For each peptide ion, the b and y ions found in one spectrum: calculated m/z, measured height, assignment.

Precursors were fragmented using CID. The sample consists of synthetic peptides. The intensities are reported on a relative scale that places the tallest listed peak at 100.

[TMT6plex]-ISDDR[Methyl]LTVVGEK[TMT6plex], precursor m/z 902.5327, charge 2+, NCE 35
343.254, 5 (b1) | 376.276, 17 (y1) | 430.286, 3 (b2) | 472.274, 2 (b6++) | 505.318, 4 (y2) |
545.313, 25 (b3) | 562.340, 22 (y3) | 572.332, 3 (b8++) | 572.866, 68 (y8++) | 621.866, 10 (b9++) |
630.380, 100 (y9++) | 650.377, 2 (b10++) | 660.340, 26 (b4) | 661.408, 15 (y4) | 687.893, 5 (y10++) |
714.898, 8 (b11++) | 731.409, 5 (y11++) | 760.477, 5 (y5) | 830.457, 6 (b5) | 861.524, 23 (y6) |
943.541, 4 (b6) | 974.608, 8 (y7) | 1044.589, 4 (b7) | 1143.657, 5 (b8) | 1144.725, 27 (y8) |
1242.725, 13 (b9) | 1259.752, 23 (y9) | 1299.747, 6 (b10) | 1374.779, 2 (y10) | 1428.790, 16 (b11) |
1461.811, 5 (y11)

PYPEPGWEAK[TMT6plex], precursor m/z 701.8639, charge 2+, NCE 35
261.123, 5 (b2) | 358.176, 2 (b3) | 376.276, 6 (y1) | 447.313, 8 (y2) | 458.758, 59 (y6++) |
487.219, 8 (b4) | 523.279, 3 (y7++) | 571.806, 100 (y8++) | 576.355, 9 (y3) | 584.271, 3 (b5) |
641.293, 2 (b6) | 653.337, 14 (y9++) | 762.435, 4 (y4) | 819.456, 3 (y5) | 827.372, 3 (b7) |
916.509, 45 (y6) | 956.415, 3 (b8) | 1027.452, 2 (b9) | 1045.552, 3 (y7) | 1142.604, 13 (y8)

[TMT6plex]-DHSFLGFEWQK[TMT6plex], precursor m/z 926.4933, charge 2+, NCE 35
345.197, 22 (b1) | 376.276, 62 (y1) | 443.735, 8 (b6++) | 482.256, 21 (b2) | 483.766, 3 (y5++) |
504.334, 14 (y2) | 512.277, 1 (y6++) | 517.269, 3 (b7++) | 569.288, 19 (b3) | 581.790, 5 (b8++) |
674.830, 8 (b9++) | 685.869, 7 (y9++) | 690.414, 48 (y3) | 716.357, 36 (b4) | 738.859, 16 (b10++) |
754.398, 18 (y10++) | 819.456, 34 (y4) | 829.441, 53 (b5) | 886.462, 100 (b6) | 966.525, 18 (y5) |
1023.546, 75 (y6) | 1033.530, 10 (b7) | 1136.630, 36 (y7) | 1162.573, 80 (b8) | 1283.699, 23 (y8) |
1348.652, 9 (b9) | 1370.731, 25 (y9) | 1476.711, 26 (b10) | 1507.790, 32 (y10)